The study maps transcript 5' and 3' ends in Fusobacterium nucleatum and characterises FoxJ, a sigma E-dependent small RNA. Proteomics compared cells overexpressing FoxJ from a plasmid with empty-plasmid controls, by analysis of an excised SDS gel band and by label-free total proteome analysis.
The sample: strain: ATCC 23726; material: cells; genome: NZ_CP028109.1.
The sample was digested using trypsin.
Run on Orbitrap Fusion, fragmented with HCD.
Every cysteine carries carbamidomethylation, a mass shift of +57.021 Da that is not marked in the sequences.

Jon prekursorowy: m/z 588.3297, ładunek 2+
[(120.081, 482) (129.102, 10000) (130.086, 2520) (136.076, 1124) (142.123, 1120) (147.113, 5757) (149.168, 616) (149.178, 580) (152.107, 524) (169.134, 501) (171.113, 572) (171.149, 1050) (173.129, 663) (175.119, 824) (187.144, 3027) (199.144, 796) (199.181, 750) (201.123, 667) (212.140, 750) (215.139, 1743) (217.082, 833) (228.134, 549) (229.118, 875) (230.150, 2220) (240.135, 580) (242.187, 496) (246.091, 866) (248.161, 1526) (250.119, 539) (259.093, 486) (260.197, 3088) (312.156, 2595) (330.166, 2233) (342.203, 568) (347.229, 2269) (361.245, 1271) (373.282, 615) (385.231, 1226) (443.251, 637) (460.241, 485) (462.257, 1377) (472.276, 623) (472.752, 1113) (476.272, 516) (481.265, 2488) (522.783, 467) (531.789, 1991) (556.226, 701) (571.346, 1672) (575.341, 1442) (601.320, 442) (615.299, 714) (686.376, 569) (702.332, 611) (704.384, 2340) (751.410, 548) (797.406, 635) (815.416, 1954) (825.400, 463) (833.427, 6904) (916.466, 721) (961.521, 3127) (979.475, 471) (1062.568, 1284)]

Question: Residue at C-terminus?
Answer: It is lysine (K).

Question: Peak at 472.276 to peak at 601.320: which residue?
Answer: It works out to 129.044, which fits glutamate (E) (residue mass 129.043).

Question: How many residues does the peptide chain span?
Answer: Residues: 10.

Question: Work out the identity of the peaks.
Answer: 147.113 [y1]; 260.197 [y2]; 347.229 [y3]; 462.257 [y4]; 575.341 [y5]; 704.384 [y6]; 833.427 [y7]; 961.521 [y8]; 481.265 [y8(2+)]; 1062.568 [y9]; 531.789 [y9(2+)]; 215.139 [b2]; 472.276 [b4]; 601.320 [b5]; 916.466 [b8]; 129.102 [y1-18]; 130.086 [y1-17]; 242.187 [y2-18]; 686.376 [y6-18]; 815.416 [y7-18]; 472.752 [y8-17(2+)]; 522.783 [y9-18(2+)]; 187.144 [a2]; 173.129 [SI-28 internal]; 201.123 [SI internal]; 212.140 [TK-18 internal]; 229.118 [LD internal]; 230.150 [TK internal]; 259.093 [EE internal]

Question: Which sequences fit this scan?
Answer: LTKEELDSIK (confidence 99%)

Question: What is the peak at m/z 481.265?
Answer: m/z 481.265 is identified as y8(2+), representing the last 8 residues (KEELDSIK), charge 2+.